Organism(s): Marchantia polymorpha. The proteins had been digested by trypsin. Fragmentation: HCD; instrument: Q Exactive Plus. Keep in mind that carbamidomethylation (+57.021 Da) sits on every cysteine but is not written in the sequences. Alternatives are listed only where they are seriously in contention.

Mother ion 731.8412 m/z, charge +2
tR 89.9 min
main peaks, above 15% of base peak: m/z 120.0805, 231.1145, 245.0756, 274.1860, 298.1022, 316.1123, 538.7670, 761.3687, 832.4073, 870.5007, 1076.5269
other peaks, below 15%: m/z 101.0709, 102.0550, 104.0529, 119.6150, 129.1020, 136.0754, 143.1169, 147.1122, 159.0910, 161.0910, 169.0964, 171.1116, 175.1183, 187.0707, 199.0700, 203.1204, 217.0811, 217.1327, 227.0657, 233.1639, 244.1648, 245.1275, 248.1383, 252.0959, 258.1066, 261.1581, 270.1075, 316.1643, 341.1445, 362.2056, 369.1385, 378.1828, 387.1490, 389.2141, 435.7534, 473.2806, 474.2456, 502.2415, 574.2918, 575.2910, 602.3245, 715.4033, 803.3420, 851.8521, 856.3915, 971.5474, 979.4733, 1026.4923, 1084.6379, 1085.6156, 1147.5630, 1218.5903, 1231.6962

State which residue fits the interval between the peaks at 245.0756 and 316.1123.
The two peaks differ by 71.0367; this matches alanine (A), residue mass 71.0371.

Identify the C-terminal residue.
Arginine (R).

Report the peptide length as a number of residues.
12 residues long.

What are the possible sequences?
EDAAPFAWWDVR
ID confidence: 99%

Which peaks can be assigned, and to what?
1076.5269 (y8), 316.1123 (b3), 274.1860 (y2), 298.1022 (b3-H2O), 832.4073 (y6), 245.0756 (b2), 120.0805 (imm(F)), 538.7670 (y8^2+), 761.3687 (y5), 217.1327 (internal PF-CO), 979.4733 (y7), 175.1183 (y1), 575.2910 (y4), 245.1275 (internal PF), 316.1643 (internal APF), 102.0550 (a1), 227.0657 (b2-H2O), 803.3420 (internal PFAWWD), 1147.5630 (y9), 389.2141 (y3), 1218.5903 (y10), 387.1490 (b4), 369.1385 (b4-H2O), 159.0910 (imm(W)), 258.1066 (internal DAA), 169.0964 (internal AP), 187.0707 (internal DA), 217.0811 (a2), 502.2415 (internal PFAW)
Further peaks fit a co-eluting peptide: MVFLTPTIIVGDR [z=2] - 231.1145 (b2), 378.1828 (b3), 870.5007 (y8), 971.5474 (y9), 1084.6379 (y10), 1231.6962 (y11)